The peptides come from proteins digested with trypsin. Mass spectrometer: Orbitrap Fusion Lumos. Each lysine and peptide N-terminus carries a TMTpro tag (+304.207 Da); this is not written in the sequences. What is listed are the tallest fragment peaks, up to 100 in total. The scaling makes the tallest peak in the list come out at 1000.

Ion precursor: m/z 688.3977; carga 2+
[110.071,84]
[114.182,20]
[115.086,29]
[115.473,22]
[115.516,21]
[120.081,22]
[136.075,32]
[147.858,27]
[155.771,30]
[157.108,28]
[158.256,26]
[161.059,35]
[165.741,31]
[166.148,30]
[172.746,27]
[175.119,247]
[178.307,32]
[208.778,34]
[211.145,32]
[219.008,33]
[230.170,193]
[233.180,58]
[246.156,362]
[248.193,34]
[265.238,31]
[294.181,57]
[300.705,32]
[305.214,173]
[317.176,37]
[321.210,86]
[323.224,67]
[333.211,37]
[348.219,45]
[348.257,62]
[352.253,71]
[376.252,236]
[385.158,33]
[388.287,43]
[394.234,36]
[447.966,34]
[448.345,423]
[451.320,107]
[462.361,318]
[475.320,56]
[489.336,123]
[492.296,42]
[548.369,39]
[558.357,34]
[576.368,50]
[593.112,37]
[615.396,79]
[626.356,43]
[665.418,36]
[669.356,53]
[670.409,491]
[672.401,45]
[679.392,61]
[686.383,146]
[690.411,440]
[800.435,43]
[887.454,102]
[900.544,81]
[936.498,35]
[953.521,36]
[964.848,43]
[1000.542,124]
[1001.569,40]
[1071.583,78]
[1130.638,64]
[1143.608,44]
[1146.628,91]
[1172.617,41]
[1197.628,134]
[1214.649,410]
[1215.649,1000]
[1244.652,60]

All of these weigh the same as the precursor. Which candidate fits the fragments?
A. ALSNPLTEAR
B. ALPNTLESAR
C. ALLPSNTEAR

The peptide is ALSNPLTEAR (A).

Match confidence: 0.99
Identified fragments: y1-H2O at 157.11, y1 at 175.12, y2 at 246.16, whole tag at 305.21, a1 at 348.26, b1 at 376.25, b2 at 489.34, a3 at 548.37, b3-H2O at 558.36, b3 at 576.37, y6-NH3 at 669.36, b4-H2O at 672.40, p-H2O++ at 679.39, y6 at 686.38, b4 at 690.41, y8 at 887.45, b6 at 900.54, y9 at 1000.54, b8 at 1130.64